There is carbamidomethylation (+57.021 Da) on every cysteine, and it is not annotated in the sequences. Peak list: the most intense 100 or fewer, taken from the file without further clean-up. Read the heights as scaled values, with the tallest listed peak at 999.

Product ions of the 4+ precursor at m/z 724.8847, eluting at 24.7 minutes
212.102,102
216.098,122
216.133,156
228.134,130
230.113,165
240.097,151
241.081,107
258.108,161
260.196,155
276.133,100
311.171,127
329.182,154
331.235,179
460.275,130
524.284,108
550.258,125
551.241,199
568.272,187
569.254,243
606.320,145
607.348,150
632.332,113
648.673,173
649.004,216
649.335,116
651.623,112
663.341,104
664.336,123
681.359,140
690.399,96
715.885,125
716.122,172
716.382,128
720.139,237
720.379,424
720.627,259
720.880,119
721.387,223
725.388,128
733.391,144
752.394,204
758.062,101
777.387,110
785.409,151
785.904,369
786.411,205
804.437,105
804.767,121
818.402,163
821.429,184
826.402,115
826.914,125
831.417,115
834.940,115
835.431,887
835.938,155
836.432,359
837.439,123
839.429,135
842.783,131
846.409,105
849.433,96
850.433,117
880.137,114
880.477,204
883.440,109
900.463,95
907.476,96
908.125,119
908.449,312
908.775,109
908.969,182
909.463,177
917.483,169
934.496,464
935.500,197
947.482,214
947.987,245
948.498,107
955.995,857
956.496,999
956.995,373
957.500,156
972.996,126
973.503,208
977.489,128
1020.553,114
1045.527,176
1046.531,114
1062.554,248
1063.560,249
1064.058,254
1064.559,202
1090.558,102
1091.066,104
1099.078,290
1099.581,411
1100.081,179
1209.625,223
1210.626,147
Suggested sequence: QELNTIASKPPRDHVFQVNNFEALK with an M+1 precursor (90%)
PTMs: none | Molecular formula: C129H203N37O39 | Calculated monoisotopic mass: 2894.5039 Da | Explained intensity: 74% | Protein match: Integrin alpha-M (ITGAM, P11215) | Protein positions: 298-322 | Organism: Homo sapiens | Precursor neutral mass: 2895.510 Da (M+1 peak) | Order not fixed by the main ion series: Q1-E2, L3-N4, T5-I6, S8-K9, P11-V15, L24-K25
Peak assignments: 956.496 = y16 2+ iso1; 835.431 = y7; 955.995 = y16 2+; 934.496 = y8; 720.379 = precursor-NH3 4+; 1099.581 = y19 2+ iso1; 956.995 = y16 2+ iso2; 785.904 = b14-NH3 2+; 836.432 = y7 iso1; 1099.078 = y19 2+; 720.627 = precursor-NH3 4+ iso1; 1064.058 = y18 2+ iso1; 1063.560 = y18 2+; 1062.554 = y9; 947.987 = y16-NH3 2+ iso1; 569.254 = b5-NH3; 720.139 = precursor-H2O 4+; 1209.625 = y10; 947.482 = y16-NH3 2+; 973.503 = b17-NH3 2+ iso1; 786.411 = b14-NH3 2+ iso1; 752.394 = b7-H2O; 880.477 = y23 3+ iso1; 1064.559 = y18 2+ iso2; 935.500 = y8 iso1; 568.272 = b5-H2O; 908.969 = b16-NH3 2+; 1100.081 = y19 2+ iso2; 331.235 = y3; 909.463 = b16-NH3 2+ iso1; 1045.527 = y9-NH3; 917.483 = b16 2+; 230.113 = a2; 818.402 = y7-NH3; 258.108 = b2; 216.133 = int. SK; 957.500 = y16 2+ iso3; 260.196 = y2; 329.182 = int. LNT; 240.097 = b2-H2O; 785.409 = b14-H2O 2+; 607.348 = y5; 1210.626 = y10 iso1; 681.359 = b6-H2O; 839.429 = b8-H2O; 228.134 = int. LN; 460.275 = y4; 311.171 = int. LNT-H2O; 972.996 = b17-NH3 2+; 837.439 = y7 iso2; 216.098 = int. NT; 804.767 = y21 3+ iso1; 720.880 = precursor-NH3 4+ iso2; 850.433 = y14-NH3 2+; 834.940 = b15-H2O 2+; 880.137 = y23 3+; 1046.531 = y9-NH3 iso1; 241.081 = b2-NH3; 804.437 = y21 3+; 1091.066 = y19-NH3 2+ iso1; 1090.558 = y19-NH3 2+; 276.133 = int. FQ; 907.476 = y15 2+

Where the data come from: organism=Homo sapiens. Extracellular vesicles isolated from macrophage culture supernatants, digested and analysed by LC-MS/MS on a Q Exactive. Sample details: material: extracellular vesicles from monocyte-derived macrophages. The protease used was trypsin. Fragmentation was done with HCD.